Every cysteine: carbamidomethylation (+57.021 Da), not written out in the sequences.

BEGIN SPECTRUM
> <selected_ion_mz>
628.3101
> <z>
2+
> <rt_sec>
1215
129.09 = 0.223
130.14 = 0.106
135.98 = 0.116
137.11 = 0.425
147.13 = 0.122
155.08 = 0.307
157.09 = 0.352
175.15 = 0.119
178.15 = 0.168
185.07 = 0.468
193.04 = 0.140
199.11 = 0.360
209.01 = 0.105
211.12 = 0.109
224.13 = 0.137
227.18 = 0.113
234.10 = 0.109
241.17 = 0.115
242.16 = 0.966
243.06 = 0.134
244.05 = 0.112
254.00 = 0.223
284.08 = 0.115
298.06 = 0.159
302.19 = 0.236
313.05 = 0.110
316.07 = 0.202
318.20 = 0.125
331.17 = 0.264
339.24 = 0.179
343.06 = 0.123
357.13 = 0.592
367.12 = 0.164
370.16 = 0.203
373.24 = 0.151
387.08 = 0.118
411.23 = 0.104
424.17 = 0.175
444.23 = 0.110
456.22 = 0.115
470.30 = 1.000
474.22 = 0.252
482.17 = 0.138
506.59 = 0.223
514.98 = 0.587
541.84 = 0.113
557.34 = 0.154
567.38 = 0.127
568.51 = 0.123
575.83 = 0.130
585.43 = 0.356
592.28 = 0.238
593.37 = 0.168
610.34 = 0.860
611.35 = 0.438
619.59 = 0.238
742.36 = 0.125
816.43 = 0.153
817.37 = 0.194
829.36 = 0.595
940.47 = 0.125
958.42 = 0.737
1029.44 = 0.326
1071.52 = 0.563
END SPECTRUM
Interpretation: AIIESDQEQGR(+10.01)
Probability: 0.99
Modified residues: a heavy SILAC label on R11; Monoisotopic mass: 1254.6080 Da; Bond coverage: 6 of 10; Protein: Secernin-1 (SCRN1, Q12765); Order not fixed by the main ion series: A1-I2, D6-E8, G10-R11
Fragment assignments:
| m/z | ion |
|---|---|
| 242.16 | y2 |
| 370.16 | y3 |
| 742.36 | y6 |
| 829.36 | y7 |
| 958.42 | y8 |
| 1071.52 | y9 |
| 224.13 | y2-H2O |
| 157.09 | a2 |
| 185.07 | y1 or b2 |
| 619.59 | precursor-H2O++ |

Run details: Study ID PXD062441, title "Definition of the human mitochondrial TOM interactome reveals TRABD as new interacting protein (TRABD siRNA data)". Sample organism: Homo sapiens. Digestion of the proteins employed trypsin. Fragmentation: HCD; instrument: Orbitrap Ascend. Fragment m/z values are accurate only to about 0.5.